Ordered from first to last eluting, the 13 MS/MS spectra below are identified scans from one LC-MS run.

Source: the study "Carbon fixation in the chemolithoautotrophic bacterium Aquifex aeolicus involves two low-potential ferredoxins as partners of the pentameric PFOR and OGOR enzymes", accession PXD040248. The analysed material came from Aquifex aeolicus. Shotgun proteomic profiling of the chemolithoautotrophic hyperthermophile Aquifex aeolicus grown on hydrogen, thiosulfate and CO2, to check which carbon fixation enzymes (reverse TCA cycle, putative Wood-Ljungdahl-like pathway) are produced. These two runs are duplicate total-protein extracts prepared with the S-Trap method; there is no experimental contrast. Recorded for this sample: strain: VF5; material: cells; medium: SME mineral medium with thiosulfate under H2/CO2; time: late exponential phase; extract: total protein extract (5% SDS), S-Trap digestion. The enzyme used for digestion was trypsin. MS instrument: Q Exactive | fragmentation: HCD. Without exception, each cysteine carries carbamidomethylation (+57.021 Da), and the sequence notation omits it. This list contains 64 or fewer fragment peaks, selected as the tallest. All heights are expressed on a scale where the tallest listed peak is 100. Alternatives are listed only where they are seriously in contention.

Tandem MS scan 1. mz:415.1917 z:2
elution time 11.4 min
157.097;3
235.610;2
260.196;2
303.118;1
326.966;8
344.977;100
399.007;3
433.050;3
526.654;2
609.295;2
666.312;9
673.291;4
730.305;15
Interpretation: VGSM[Oxidation]YEK (90%)
Peak labels:
157.097;3 [b2]
235.610;2 [none]
260.196;2 [none]
303.118;1 [none]
326.966;8 [none]
344.977;100 [none]
399.007;3 [none]
433.050;3 [none]
526.654;2 [none]
609.295;2 [none]
666.312;9 [y6-CH4SO]
673.291;4 [y5]
730.305;15 [y6]

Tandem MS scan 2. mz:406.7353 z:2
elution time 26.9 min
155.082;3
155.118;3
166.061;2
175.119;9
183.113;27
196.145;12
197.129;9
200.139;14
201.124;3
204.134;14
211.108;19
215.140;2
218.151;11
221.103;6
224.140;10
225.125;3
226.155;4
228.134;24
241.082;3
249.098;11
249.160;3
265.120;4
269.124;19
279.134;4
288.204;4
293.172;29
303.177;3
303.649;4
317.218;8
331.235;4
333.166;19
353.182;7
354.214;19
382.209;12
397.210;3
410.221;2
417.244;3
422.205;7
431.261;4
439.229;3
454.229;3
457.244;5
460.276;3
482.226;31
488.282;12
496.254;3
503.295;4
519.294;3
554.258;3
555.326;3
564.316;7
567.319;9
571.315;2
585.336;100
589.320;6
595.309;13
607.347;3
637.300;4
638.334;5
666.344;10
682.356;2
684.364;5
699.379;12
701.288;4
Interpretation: INPGNIGK (99%)
Peak labels:
155.082;3 [int. PG]
155.118;3 [none]
166.061;2 [none]
175.119;9 [none]
183.113;27 [none]
196.145;12 [none]
197.129;9 [none]
200.139;14 [a2]
201.124;3 [none]
204.134;14 [y2]
211.108;19 [b2-NH3]
215.140;2 [none]
218.151;11 [none]
221.103;6 [none]
224.140;10 [none]
225.125;3 [none]
226.155;4 [none]
228.134;24 [b2]
241.082;3 [none]
249.098;11 [none]
249.160;3 [none]
265.120;4 [none]
269.124;19 [int. NPG]
279.134;4 [none]
288.204;4 [none]
293.172;29 [y6^2]
303.177;3 [none]
303.649;4 [none]
317.218;8 [y3]
331.235;4 [none]
333.166;19 [none]
353.182;7 [none]
354.214;19 [a4]
382.209;12 [b4]
397.210;3 [none]
410.221;2 [none]
417.244;3 [none]
422.205;7 [none]
431.261;4 [y4]
439.229;3 [int. PGNIG]
454.229;3 [none]
457.244;5 [none]
460.276;3 [none]
482.226;31 [none]
488.282;12 [y5]
496.254;3 [b5]
503.295;4 [none]
519.294;3 [none]
554.258;3 [none]
555.326;3 [none]
564.316;7 [none]
567.319;9 [none]
571.315;2 [none]
585.336;100 [y6]
589.320;6 [none]
595.309;13 [none]
607.347;3 [none]
637.300;4 [none]
638.334;5 [none]
666.344;10 [none]
682.356;2 [y7-NH3]
684.364;5 [none]
699.379;12 [y7]
701.288;4 [none]

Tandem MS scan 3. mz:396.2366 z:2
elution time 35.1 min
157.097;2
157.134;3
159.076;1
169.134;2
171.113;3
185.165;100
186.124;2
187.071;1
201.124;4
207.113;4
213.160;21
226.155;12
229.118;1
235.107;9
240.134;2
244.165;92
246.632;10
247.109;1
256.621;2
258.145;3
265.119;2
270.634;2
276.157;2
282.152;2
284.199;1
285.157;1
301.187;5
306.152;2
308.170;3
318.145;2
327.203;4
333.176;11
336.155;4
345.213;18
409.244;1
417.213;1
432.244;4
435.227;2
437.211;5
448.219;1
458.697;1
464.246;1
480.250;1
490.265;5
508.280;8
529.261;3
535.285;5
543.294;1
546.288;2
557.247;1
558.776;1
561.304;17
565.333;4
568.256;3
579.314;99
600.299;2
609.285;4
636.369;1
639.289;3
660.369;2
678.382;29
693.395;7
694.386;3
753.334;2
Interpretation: LVAYTPK (99%)
Peak labels:
157.097;2 [none]
157.134;3 [none]
159.076;1 [none]
169.134;2 [none]
171.113;3 [int. VA]
185.165;100 [a2]
186.124;2 [none]
187.071;1 [none]
201.124;4 [none]
207.113;4 [int. AY-CO]
213.160;21 [b2]
226.155;12 [y2-H2O]
229.118;1 [none]
235.107;9 [int. AY]
240.134;2 [none]
244.165;92 [y2]
246.632;10 [none]
247.109;1 [int. YT-H2O]
256.621;2 [none]
258.145;3 [none]
265.119;2 [int. YT]
270.634;2 [none]
276.157;2 [none]
282.152;2 [none]
284.199;1 [b3]
285.157;1 [none]
301.187;5 [none]
306.152;2 [none]
308.170;3 [none]
318.145;2 [int. AYT-H2O]
327.203;4 [y3-H2O]
333.176;11 [none]
336.155;4 [int. AYT]
345.213;18 [y3]
409.244;1 [none]
417.213;1 [none]
432.244;4 [none]
435.227;2 [int. VAYT]
437.211;5 [none]
448.219;1 [none]
458.697;1 [none]
464.246;1 [none]
480.250;1 [none]
490.265;5 [y4-H2O]
508.280;8 [y4]
529.261;3 [none]
535.285;5 [none]
543.294;1 [none]
546.288;2 [none]
557.247;1 [none]
558.776;1 [none]
561.304;17 [y5-H2O]
565.333;4 [none]
568.256;3 [none]
579.314;99 [y5]
600.299;2 [none]
609.285;4 [none]
636.369;1 [none]
639.289;3 [none]
660.369;2 [y6-H2O]
678.382;29 [y6]
693.395;7 [none]
694.386;3 [none]
753.334;2 [none]

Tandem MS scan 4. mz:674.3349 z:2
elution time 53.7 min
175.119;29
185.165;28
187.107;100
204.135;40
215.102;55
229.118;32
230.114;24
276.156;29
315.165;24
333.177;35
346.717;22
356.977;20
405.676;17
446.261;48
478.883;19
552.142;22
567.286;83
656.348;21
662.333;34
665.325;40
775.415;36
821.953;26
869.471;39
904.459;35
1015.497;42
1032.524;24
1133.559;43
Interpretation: DVTQELKEEEK (99%)
Peak labels:
175.119;29 [none]
185.165;28 [none]
187.107;100 [a2]
204.135;40 [none]
215.102;55 [b2]
229.118;32 [none]
230.114;24 [int. TQ]
276.156;29 [y2]
315.165;24 [none]
333.177;35 [none]
346.717;22 [none]
356.977;20 [none]
405.676;17 [none]
446.261;48 [none]
478.883;19 [none]
552.142;22 [none]
567.286;83 [y9^2]
656.348;21 [none]
662.333;34 [y5]
665.325;40 [p-H2O^2]
775.415;36 [y6]
821.953;26 [none]
869.471;39 [none]
904.459;35 [y7]
1015.497;42 [y8-NH3]
1032.524;24 [y8]
1133.559;43 [y9]

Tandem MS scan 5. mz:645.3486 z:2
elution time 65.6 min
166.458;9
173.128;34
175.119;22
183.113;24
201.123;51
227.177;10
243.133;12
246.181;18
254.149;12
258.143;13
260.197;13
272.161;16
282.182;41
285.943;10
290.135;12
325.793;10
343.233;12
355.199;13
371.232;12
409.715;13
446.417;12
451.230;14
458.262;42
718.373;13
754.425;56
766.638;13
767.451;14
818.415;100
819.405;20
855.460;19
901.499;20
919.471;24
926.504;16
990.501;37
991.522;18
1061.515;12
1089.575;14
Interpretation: VTVATPTLM[Oxidation]NAR (90%)
Peak labels:
166.458;9 [none]
173.128;34 [a2]
175.119;22 [y1]
183.113;24 [b2-H2O]
201.123;51 [b2]
227.177;10 [none]
243.133;12 [none]
246.181;18 [none]
254.149;12 [int. TVA-H2O]
258.143;13 [none]
260.197;13 [none]
272.161;16 [int. TVA]
282.182;41 [b3-H2O]
285.943;10 [none]
290.135;12 [none]
325.793;10 [none]
343.233;12 [a4]
355.199;13 [none]
371.232;12 [b4]
409.715;13 [y7^2]
446.417;12 [none]
451.230;14 [y8-H2O^2]
458.262;42 [none]
718.373;13 [none]
754.425;56 [y7-CH4SO]
766.638;13 [none]
767.451;14 [none]
818.415;100 [y7]
819.405;20 [none]
855.460;19 [none]
901.499;20 [none]
919.471;24 [y8]
926.504;16 [y9-CH4SO]
990.501;37 [y9]
991.522;18 [none]
1061.515;12 [none]
1089.575;14 [y10]

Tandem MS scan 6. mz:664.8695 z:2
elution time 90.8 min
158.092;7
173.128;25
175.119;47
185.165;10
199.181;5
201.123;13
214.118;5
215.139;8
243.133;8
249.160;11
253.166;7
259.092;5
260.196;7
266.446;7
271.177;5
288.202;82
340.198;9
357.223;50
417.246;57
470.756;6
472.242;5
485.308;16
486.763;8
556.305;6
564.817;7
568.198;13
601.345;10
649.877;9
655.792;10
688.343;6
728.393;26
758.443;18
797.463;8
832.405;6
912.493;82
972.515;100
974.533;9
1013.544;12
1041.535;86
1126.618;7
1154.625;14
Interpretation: SLRPFPVDEIR (99%)
Peak labels:
158.092;7 [y1-NH3]
173.128;25 [a2]
175.119;47 [y1]
185.165;10 [none]
199.181;5 [none]
201.123;13 [b2]
214.118;5 [none]
215.139;8 [int. EI-CO]
243.133;8 [int. EI]
249.160;11 [none]
253.166;7 [none]
259.092;5 [none]
260.196;7 [none]
266.446;7 [none]
271.177;5 [y2-NH3]
288.202;82 [y2]
340.198;9 [b3-NH3]
357.223;50 [b3]
417.246;57 [y3]
470.756;6 [none]
472.242;5 [none]
485.308;16 [none]
486.763;8 [y8^2]
556.305;6 [none]
564.817;7 [y9^2]
568.198;13 [none]
601.345;10 [b5]
649.877;9 [none]
655.792;10 [none]
688.343;6 [none]
728.393;26 [y6]
758.443;18 [none]
797.463;8 [b7]
832.405;6 [none]
912.493;82 [b8]
972.515;100 [y8]
974.533;9 [none]
1013.544;12 [a9]
1041.535;86 [b9]
1126.618;7 [a10]
1154.625;14 [b10]

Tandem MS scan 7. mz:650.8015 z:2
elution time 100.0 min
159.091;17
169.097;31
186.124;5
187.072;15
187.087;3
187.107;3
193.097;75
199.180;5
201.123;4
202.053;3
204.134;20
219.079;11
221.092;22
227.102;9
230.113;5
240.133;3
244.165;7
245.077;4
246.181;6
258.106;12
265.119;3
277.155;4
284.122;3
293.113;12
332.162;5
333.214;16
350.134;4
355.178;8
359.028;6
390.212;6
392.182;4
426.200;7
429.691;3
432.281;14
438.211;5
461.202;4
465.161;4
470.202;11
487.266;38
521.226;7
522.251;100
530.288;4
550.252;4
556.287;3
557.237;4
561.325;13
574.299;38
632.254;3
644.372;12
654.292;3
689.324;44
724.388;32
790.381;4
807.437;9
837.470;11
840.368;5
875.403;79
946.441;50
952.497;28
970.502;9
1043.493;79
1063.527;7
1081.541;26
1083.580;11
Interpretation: AGEPAWDSPWGK (99%)
Peak labels:
159.091;17 [immonium W]
169.097;31 [int. PA]
186.124;5 [y2-H2O]
187.072;15 [int. GE]
187.087;3 [none]
187.107;3 [y2-NH3]
193.097;75 [none]
199.180;5 [none]
201.123;4 [none]
202.053;3 [none]
204.134;20 [y2]
219.079;11 [none]
221.092;22 [none]
227.102;9 [int. EP]
230.113;5 [a3]
240.133;3 [none]
244.165;7 [none]
245.077;4 [none]
246.181;6 [none]
258.106;12 [b3]
265.119;3 [none]
277.155;4 [none]
284.122;3 [int. GEP]
293.113;12 [none]
332.162;5 [none]
333.214;16 [none]
350.134;4 [none]
355.178;8 [int. PAW]
359.028;6 [none]
390.212;6 [y3]
392.182;4 [none]
426.200;7 [b5]
429.691;3 [y7-NH3^2]
432.281;14 [none]
438.211;5 [none]
461.202;4 [none]
465.161;4 [none]
470.202;11 [int. PAWD]
487.266;38 [y4]
521.226;7 [none]
522.251;100 [y9^2]
530.288;4 [none]
550.252;4 [none]
556.287;3 [y5-H2O]
557.237;4 [int. PAWDS]
561.325;13 [none]
574.299;38 [y5]
632.254;3 [none]
644.372;12 [none]
654.292;3 [int. PAWDSP]
689.324;44 [y6]
724.388;32 [none]
790.381;4 [none]
807.437;9 [none]
837.470;11 [none]
840.368;5 [none]
875.403;79 [y7]
946.441;50 [y8]
952.497;28 [none]
970.502;9 [none]
1043.493;79 [y9]
1063.527;7 [none]
1081.541;26 [none]
1083.580;11 [none]

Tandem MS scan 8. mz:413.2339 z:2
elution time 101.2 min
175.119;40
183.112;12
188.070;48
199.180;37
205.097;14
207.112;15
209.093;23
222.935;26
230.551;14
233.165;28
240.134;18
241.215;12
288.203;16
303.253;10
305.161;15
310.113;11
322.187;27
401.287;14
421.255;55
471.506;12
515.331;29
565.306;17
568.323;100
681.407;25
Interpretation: GSLFVFR (99%)
Peak labels:
175.119;40 [y1]
183.112;12 [none]
188.070;48 [none]
199.180;37 [none]
205.097;14 [none]
207.112;15 [none]
209.093;23 [none]
222.935;26 [none]
230.551;14 [none]
233.165;28 [none]
240.134;18 [b3-H2O]
241.215;12 [none]
288.203;16 [none]
303.253;10 [none]
305.161;15 [y2-NH3]
310.113;11 [none]
322.187;27 [y2]
401.287;14 [none]
421.255;55 [y3]
471.506;12 [none]
515.331;29 [none]
565.306;17 [none]
568.323;100 [y4]
681.407;25 [y5]

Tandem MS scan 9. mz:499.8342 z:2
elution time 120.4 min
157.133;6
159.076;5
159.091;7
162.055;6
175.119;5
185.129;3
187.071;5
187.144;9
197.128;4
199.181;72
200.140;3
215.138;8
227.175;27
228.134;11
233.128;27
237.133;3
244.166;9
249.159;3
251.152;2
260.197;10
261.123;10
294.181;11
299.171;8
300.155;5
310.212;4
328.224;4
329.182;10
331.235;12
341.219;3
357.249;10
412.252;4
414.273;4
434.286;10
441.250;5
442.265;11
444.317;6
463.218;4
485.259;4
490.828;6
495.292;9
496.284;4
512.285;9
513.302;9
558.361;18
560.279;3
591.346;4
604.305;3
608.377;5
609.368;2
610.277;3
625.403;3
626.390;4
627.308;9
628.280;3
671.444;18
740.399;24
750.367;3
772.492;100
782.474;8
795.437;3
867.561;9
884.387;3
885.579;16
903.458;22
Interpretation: LLTINLALK (99%)
Peak labels:
157.133;6 [int. LA-CO]
159.076;5 [none]
159.091;7 [none]
162.055;6 [none]
175.119;5 [none]
185.129;3 [int. LA]
187.071;5 [none]
187.144;9 [int. LT-CO]
197.128;4 [int. LT-H2O]
199.181;72 [a2]
200.140;3 [int. IN-CO]
215.138;8 [int. LT]
227.175;27 [b2]
228.134;11 [int. IN]
233.128;27 [none]
237.133;3 [none]
244.166;9 [none]
249.159;3 [none]
251.152;2 [none]
260.197;10 [y2]
261.123;10 [none]
294.181;11 [none]
299.171;8 [int. NLA]
300.155;5 [none]
310.212;4 [b3-H2O]
328.224;4 [b3]
329.182;10 [int. TIN]
331.235;12 [y3]
341.219;3 [int. INL]
357.249;10 [none]
412.252;4 [int. INLA]
414.273;4 [none]
434.286;10 [y8-H2O^2]
441.250;5 [none]
442.265;11 [int. LTIN]
444.317;6 [y4]
463.218;4 [none]
485.259;4 [none]
490.828;6 [p-H2O^2]
495.292;9 [none]
496.284;4 [none]
512.285;9 [none]
513.302;9 [none]
558.361;18 [y5]
560.279;3 [none]
591.346;4 [none]
604.305;3 [none]
608.377;5 [none]
609.368;2 [none]
610.277;3 [none]
625.403;3 [none]
626.390;4 [none]
627.308;9 [none]
628.280;3 [none]
671.444;18 [y6]
740.399;24 [none]
750.367;3 [none]
772.492;100 [y7]
782.474;8 [none]
795.437;3 [none]
867.561;9 [y8-H2O]
884.387;3 [none]
885.579;16 [y8]
903.458;22 [none]

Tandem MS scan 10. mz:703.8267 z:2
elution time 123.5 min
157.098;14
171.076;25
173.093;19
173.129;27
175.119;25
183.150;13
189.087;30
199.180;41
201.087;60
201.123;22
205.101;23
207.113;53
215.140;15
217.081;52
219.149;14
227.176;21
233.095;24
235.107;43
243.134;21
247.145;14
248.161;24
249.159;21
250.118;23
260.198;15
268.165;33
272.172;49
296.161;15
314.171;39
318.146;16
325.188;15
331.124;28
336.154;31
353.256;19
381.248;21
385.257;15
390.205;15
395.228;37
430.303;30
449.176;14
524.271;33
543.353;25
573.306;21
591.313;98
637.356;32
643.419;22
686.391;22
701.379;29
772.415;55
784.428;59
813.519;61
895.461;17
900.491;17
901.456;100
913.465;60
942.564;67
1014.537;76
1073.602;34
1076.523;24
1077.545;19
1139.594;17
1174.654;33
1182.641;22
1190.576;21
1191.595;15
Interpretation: TDNYEFLEFTK (99%)
Peak labels:
157.098;14 [none]
171.076;25 [none]
173.093;19 [none]
173.129;27 [none]
175.119;25 [none]
183.150;13 [none]
189.087;30 [a2]
199.180;41 [none]
201.087;60 [none]
201.123;22 [none]
205.101;23 [none]
207.113;53 [none]
215.140;15 [none]
217.081;52 [b2]
219.149;14 [none]
227.176;21 [none]
233.095;24 [none]
235.107;43 [none]
243.134;21 [none]
247.145;14 [none]
248.161;24 [y2]
249.159;21 [none]
250.118;23 [none]
260.198;15 [none]
268.165;33 [none]
272.172;49 [none]
296.161;15 [none]
314.171;39 [none]
318.146;16 [none]
325.188;15 [none]
331.124;28 [b3]
336.154;31 [none]
353.256;19 [none]
381.248;21 [none]
385.257;15 [none]
390.205;15 [int. EFL]
395.228;37 [y3]
430.303;30 [none]
449.176;14 [none]
524.271;33 [y4]
543.353;25 [none]
573.306;21 [none]
591.313;98 [none]
637.356;32 [y5]
643.419;22 [none]
686.391;22 [none]
701.379;29 [none]
772.415;55 [none]
784.428;59 [y6]
813.519;61 [none]
895.461;17 [y7-H2O]
900.491;17 [none]
901.456;100 [none]
913.465;60 [y7]
942.564;67 [none]
1014.537;76 [none]
1073.602;34 [none]
1076.523;24 [y8]
1077.545;19 [none]
1139.594;17 [none]
1174.654;33 [none]
1182.641;22 [none]
1190.576;21 [y9]
1191.595;15 [none]

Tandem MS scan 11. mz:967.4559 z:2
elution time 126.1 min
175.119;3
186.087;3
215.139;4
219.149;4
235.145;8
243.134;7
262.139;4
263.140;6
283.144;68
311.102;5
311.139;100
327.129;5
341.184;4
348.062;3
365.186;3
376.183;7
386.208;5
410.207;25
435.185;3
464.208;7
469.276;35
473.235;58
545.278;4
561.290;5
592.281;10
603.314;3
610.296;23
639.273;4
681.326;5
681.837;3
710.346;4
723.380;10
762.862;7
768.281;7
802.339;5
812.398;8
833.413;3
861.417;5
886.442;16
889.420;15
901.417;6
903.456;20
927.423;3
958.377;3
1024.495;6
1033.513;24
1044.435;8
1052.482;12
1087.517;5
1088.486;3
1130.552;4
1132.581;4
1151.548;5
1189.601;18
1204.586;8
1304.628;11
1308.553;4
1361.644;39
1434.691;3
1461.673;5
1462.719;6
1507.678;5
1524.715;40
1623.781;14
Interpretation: YFVYGDGVFYLHPNDK (99%)
Peak labels:
175.119;3 [none]
186.087;3 [none]
215.139;4 [none]
219.149;4 [none]
235.145;8 [int. VY-CO]
243.134;7 [none]
262.139;4 [y2]
263.140;6 [int. VY]
283.144;68 [a2]
311.102;5 [none]
311.139;100 [b2]
327.129;5 [int. PND]
341.184;4 [none]
348.062;3 [none]
365.186;3 [none]
376.183;7 [y3]
386.208;5 [none]
410.207;25 [b3]
435.185;3 [int. VYGD]
464.208;7 [none]
469.276;35 [none]
473.235;58 [y4]
545.278;4 [none]
561.290;5 [none]
592.281;10 [y5-H2O]
603.314;3 [none]
610.296;23 [y5]
639.273;4 [none]
681.326;5 [y12^2]
681.837;3 [none]
710.346;4 [none]
723.380;10 [y6]
762.862;7 [y13^2]
768.281;7 [none]
802.339;5 [b7]
812.398;8 [y14^2]
833.413;3 [none]
861.417;5 [none]
886.442;16 [y7]
889.420;15 [none]
901.417;6 [b8]
903.456;20 [none]
927.423;3 [none]
958.377;3 [none]
1024.495;6 [none]
1033.513;24 [y8]
1044.435;8 [none]
1052.482;12 [none]
1087.517;5 [none]
1088.486;3 [none]
1130.552;4 [none]
1132.581;4 [y9]
1151.548;5 [none]
1189.601;18 [y10]
1204.586;8 [none]
1304.628;11 [y11]
1308.553;4 [none]
1361.644;39 [y12]
1434.691;3 [none]
1461.673;5 [b12]
1462.719;6 [none]
1507.678;5 [y13-NH3]
1524.715;40 [y13]
1623.781;14 [y14]

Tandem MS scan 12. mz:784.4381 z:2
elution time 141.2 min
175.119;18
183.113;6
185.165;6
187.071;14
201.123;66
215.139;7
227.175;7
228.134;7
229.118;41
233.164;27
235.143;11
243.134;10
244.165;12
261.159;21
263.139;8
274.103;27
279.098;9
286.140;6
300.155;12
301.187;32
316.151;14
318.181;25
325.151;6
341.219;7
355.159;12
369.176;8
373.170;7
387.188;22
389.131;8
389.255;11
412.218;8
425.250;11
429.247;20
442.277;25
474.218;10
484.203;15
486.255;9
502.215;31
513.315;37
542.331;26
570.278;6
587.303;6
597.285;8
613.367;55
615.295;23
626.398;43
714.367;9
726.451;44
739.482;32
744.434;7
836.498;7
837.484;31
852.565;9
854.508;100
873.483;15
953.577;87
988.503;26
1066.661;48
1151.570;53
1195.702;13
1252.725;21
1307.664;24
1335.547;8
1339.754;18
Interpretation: DLSGELVQIALQGPK (99%)
Peak labels:
175.119;18 [none]
183.113;6 [none]
185.165;6 [none]
187.071;14 [int. GE]
201.123;66 [a2]
215.139;7 [int. EL-CO]
227.175;7 [none]
228.134;7 [int. VQ]
229.118;41 [b2]
233.164;27 [none]
235.143;11 [none]
243.134;10 [int. EL]
244.165;12 [y2]
261.159;21 [none]
263.139;8 [none]
274.103;27 [int. SGE]
279.098;9 [none]
286.140;6 [none]
300.155;12 [int. GEL]
301.187;32 [y3]
316.151;14 [b3]
318.181;25 [none]
325.151;6 [none]
341.219;7 [int. LVQ]
355.159;12 [b4-H2O]
369.176;8 [none]
373.170;7 [b4]
387.188;22 [int. LSGE]
389.131;8 [none]
389.255;11 [none]
412.218;8 [y4-NH3]
425.250;11 [none]
429.247;20 [y4]
442.277;25 [none]
474.218;10 [a5]
484.203;15 [b5-H2O]
486.255;9 [none]
502.215;31 [b5]
513.315;37 [none]
542.331;26 [y5]
570.278;6 [none]
587.303;6 [a6]
597.285;8 [b6-H2O]
613.367;55 [y6]
615.295;23 [b6]
626.398;43 [none]
714.367;9 [b7]
726.451;44 [y7]
739.482;32 [none]
744.434;7 [none]
836.498;7 [none]
837.484;31 [y8-NH3]
852.565;9 [none]
854.508;100 [y8]
873.483;15 [none]
953.577;87 [y9]
988.503;26 [none]
1066.661;48 [y10]
1151.570;53 [none]
1195.702;13 [y11]
1252.725;21 [y12]
1307.664;24 [none]
1335.547;8 [none]
1339.754;18 [y13]
Probably mixed in: VYTEDGYVEYDYLILAPGIR (3+, m/z 783.73): y1 175.119, b2 263.139, y4 442.277, y5 513.315, y6 626.398, y7 739.482, y8 852.565

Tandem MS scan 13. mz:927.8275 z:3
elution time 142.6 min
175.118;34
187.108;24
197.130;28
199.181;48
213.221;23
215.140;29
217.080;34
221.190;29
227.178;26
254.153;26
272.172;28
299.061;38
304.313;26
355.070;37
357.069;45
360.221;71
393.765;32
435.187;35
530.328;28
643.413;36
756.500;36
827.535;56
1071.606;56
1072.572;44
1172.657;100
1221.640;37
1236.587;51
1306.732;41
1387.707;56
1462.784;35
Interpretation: LIPLHGFSPEEIEFTDEAILEIIR (90%)
Peak labels:
175.118;34 [y1]
187.108;24 [none]
197.130;28 [none]
199.181;48 [a2]
213.221;23 [none]
215.140;29 [none]
217.080;34 [none]
221.190;29 [none]
227.178;26 [b2]
254.153;26 [none]
272.172;28 [none]
299.061;38 [none]
304.313;26 [none]
355.070;37 [none]
357.069;45 [none]
360.221;71 [none]
393.765;32 [none]
435.187;35 [none]
530.328;28 [y4]
643.413;36 [y5]
756.500;36 [y6]
827.535;56 [y7]
1071.606;56 [y9]
1072.572;44 [none]
1172.657;100 [y10]
1221.640;37 [none]
1236.587;51 [none]
1306.732;41 [none]
1387.707;56 [none]
1462.784;35 [b13]